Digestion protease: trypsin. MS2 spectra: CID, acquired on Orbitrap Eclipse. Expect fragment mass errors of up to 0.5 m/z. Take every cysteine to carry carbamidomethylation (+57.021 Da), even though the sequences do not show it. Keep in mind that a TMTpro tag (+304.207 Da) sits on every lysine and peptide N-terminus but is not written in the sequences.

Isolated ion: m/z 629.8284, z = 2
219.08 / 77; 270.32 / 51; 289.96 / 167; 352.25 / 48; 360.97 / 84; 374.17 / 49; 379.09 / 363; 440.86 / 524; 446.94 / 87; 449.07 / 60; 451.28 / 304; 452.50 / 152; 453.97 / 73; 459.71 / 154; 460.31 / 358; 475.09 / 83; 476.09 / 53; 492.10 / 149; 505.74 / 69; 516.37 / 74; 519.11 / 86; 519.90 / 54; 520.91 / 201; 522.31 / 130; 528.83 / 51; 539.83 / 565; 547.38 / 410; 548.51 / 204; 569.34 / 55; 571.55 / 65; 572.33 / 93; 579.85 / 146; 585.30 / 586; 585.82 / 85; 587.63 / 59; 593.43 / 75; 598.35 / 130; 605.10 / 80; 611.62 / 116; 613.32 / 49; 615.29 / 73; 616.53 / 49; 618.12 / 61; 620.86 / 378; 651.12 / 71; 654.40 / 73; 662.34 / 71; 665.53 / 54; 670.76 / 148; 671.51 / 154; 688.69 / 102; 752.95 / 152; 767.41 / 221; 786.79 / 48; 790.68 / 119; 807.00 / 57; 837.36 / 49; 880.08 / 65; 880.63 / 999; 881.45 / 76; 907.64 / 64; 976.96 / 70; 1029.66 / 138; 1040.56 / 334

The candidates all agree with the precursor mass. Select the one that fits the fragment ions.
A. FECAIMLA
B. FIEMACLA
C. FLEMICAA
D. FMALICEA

D. How many b and y ions match? 3 for A, 2 for B, 2 for C and 10 for D.

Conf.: very strong, 98%
Peak annotations: y2 at 219.08 | y3 at 379.09 | y4 at 492.10 | y5 at 605.10 | parent-H2O++ at 620.86 | b3 at 654.40 | b4 at 767.41 | b5 at 880.63 | b5 isotope at 881.45 | b6 at 1040.56